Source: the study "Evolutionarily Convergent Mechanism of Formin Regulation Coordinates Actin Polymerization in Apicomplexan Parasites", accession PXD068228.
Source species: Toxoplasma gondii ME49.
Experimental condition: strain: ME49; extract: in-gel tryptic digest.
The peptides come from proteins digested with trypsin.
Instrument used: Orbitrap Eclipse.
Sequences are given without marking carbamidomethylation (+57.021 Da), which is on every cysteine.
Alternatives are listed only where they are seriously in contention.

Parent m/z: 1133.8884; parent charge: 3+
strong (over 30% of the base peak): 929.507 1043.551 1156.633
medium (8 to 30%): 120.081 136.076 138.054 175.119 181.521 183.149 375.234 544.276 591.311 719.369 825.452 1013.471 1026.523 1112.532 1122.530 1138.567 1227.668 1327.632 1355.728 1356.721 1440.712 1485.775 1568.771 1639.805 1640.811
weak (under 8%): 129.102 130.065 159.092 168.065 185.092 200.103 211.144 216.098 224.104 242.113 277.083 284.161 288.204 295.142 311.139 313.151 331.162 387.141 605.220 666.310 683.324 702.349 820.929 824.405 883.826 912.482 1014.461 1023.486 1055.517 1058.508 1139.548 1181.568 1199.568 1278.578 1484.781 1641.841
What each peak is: 120.081 -> immonium F | 175.119 -> y1 | 183.149 -> int(PI-28) | 185.092 -> int(SP) | 200.103 -> int(QA) | 211.144 -> int(PI) | 216.098 -> int(SQ) | 242.113 -> b3-18 | 277.083 -> int(M[+15.9949]E) | 284.161 -> int(VSP) | 288.204 -> y2 | 313.151 -> b4-18 | 331.162 -> b4 | 375.234 -> y3 | 591.311 -> y5 | 702.349 -> y6-17 | 719.369 -> y6 | 912.482 -> y8-17 | 929.507 -> y8 | 1013.471 -> b10 | 1014.461 -> b19-17^2 | 1026.523 -> y9-17 | 1043.551 -> y9 | 1112.532 -> b11 | 1156.633 -> y10 | 1181.568 -> b12-18 | 1199.568 -> b12 | 1227.668 -> y11 | 1327.632 -> b13 | 1355.728 -> y12 | 1356.721 -> y12 13C | 1440.712 -> b14 | 1484.781 -> y13 | 1485.775 -> y13 13C | 1568.771 -> b15 | 1639.805 -> b16 | 1640.811 -> b16 13C
Candidate: GTTAVSPDHFVSQLQAM[+15.9949]EEQALNPIQSESLR
Match probability: 0.99
Competing matches: none
PTMs: oxidation on M17
Precursor mass error: +0.6 ppm
Explained intensity: 74%
Protein: EF-hand domain-containing protein (TGME49_230350, A0A125YWX8)
Protein positions: 1215-1245
Organism: Toxoplasma gondii
Order taken from the database: G1-A4, V5-F10, M17-E18, P24-I25, S27-E28